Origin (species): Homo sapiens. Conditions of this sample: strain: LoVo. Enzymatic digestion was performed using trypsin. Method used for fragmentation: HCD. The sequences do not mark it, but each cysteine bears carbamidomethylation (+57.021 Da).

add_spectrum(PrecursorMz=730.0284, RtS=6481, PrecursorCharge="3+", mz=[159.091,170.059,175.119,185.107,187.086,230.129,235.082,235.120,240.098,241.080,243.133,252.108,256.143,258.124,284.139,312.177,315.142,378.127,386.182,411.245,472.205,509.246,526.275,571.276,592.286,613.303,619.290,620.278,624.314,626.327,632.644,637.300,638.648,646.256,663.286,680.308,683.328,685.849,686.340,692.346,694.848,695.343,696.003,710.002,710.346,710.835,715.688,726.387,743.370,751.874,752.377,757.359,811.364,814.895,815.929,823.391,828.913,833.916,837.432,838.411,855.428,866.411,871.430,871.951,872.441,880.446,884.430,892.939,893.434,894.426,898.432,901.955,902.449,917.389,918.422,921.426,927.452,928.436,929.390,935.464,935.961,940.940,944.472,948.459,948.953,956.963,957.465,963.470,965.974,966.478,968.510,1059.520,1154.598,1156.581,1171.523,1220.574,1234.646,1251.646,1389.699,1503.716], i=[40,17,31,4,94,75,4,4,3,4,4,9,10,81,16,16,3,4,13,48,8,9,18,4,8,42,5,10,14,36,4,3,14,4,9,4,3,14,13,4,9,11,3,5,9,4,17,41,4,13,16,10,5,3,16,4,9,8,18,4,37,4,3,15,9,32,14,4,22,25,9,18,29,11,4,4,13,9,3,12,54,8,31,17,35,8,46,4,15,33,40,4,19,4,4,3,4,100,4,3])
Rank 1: [Carbamyl]-AWQEKNHPWLELSDVHR
Estimated confidence: 0.60
Other contenders: AWQEK[Carbamyl]NHPWLELSDVHR 0.40
Too few site-determining ions to place the modification firmly.
Neutral mass: 2187.063 Da
Peak assignments for the leading candidate: Imm-W at 159.091; y1 at 175.119; int HP at 235.120; int LE at 243.133; int NH at 252.108; int PW-CO at 256.143; int PW at 284.139; y2 at 312.177; int WQ at 315.142; y3 at 411.245; y4-NH3 at 509.246; y4 at 526.275; y5 at 613.303; y10++ at 626.327; y11-H2O++ at 685.849; y11-NH3++ at 686.340; y11++ at 694.848; y11++ iso1 at 695.343; y6 at 726.387; y12-NH3++ at 743.370; y12++ at 751.874; y12++ iso1 at 752.377; y13++ at 815.929; b13-NH3++ at 823.391; y7-NH3 at 838.411; y7 at 855.428; y14-H2O++ at 871.430; y14++ at 880.446; y15-H2O++ at 935.464; y15-NH3++ at 935.961; y15++ at 944.472; y8 at 968.510; y9 at 1154.598; y10 at 1251.646